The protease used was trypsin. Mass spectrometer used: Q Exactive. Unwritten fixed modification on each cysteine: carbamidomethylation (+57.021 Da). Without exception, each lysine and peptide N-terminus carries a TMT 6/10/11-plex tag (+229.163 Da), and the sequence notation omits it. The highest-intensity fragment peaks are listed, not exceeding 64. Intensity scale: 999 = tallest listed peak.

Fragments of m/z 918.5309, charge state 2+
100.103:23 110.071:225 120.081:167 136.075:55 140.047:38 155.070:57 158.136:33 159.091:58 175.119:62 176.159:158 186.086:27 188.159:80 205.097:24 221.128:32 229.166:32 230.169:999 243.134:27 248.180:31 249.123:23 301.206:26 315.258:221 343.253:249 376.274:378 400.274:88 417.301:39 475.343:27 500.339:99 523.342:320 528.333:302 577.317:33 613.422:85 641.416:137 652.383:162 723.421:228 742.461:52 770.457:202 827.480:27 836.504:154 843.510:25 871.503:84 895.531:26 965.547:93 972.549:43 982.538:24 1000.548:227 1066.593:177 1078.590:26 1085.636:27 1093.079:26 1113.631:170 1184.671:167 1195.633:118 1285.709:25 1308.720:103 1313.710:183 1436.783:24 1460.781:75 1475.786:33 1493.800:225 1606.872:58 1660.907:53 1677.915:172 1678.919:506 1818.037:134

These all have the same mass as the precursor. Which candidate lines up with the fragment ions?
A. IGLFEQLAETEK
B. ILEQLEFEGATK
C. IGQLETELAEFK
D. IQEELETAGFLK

Best fit: C
The number of matched b and y ions is 6 for A, 4 for B, 22 for C and 4 for D.

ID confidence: 99%
Identified fragments: imm(F) at 120.081; int. GQ at 186.086; cleaved tag at 230.169; int. LE at 243.134; a1 at 315.258; b1 at 343.253; y1 at 376.274; b2 at 400.274; a3 at 500.339; y2 at 523.342; b3 at 528.333; a4 at 613.422; b4 at 641.416; y3 at 652.383; y4 at 723.421; a5 at 742.461; b5 at 770.457; y5 at 836.504; a6 at 843.510; b6 at 871.503; y6 at 965.547; a7 at 972.549; b7-H2O at 982.538; b7 at 1000.548; y7 at 1066.593; a8 at 1085.636; b8 at 1113.631; b9 at 1184.671; y8 at 1195.633; a10 at 1285.709; y9 at 1308.720; b10 at 1313.710; y10 at 1436.783; b11 at 1460.781; y11-H2O at 1475.786; y11 at 1493.800